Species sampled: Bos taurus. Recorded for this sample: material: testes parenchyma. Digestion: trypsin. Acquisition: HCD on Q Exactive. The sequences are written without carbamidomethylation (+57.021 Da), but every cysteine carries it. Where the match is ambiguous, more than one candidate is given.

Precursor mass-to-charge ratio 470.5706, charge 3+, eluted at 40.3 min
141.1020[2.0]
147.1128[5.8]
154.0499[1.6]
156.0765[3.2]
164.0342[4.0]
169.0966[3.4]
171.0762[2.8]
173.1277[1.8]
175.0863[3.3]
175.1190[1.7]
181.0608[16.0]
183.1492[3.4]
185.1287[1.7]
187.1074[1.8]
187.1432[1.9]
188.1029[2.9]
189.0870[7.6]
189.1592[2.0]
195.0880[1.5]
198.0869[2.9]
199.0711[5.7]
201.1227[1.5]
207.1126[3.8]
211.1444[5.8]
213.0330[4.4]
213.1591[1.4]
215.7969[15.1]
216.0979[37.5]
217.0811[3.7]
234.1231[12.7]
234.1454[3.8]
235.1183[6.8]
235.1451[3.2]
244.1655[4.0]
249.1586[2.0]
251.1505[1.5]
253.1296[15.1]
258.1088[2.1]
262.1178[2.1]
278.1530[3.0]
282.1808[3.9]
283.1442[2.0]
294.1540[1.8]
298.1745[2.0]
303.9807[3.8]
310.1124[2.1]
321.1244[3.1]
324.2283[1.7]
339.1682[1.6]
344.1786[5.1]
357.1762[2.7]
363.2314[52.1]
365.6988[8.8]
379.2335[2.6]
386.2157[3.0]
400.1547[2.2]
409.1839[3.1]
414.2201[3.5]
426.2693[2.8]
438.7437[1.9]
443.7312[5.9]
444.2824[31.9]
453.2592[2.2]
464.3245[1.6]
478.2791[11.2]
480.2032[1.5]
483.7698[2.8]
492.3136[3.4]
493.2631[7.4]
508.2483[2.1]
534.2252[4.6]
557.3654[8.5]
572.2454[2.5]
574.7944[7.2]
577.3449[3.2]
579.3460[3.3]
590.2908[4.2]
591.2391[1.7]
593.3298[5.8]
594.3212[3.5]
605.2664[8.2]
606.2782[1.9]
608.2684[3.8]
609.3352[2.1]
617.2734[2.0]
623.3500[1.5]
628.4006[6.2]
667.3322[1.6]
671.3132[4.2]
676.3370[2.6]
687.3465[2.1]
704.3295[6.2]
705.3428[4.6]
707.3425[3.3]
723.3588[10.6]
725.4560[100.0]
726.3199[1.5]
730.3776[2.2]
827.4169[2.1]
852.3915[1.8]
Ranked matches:
1. NFYVDGHVPKPH (0.90)
PTMs: none
Calculated mass: 1408.6888 Da
Error: +0.8 ppm
Cleavages seen: 8 of 11
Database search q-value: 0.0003
Species: Bos taurus
Observed mass: 1408.690 Da
Order not fixed by the main ion series: N1-F2, G6-H7, P9-K10
Ion assignments: {"156.0765": "y1", "234.1231": "a2", "235.1183": "y2-H2O", "253.1296": "y2", "262.1178": "b2", "386.2157": "y7²⁺", "443.7312": "y8²⁺", "478.2791": "y4", "493.2631": "y9²⁺", "574.7944": "y10²⁺", "577.3449": "y5"}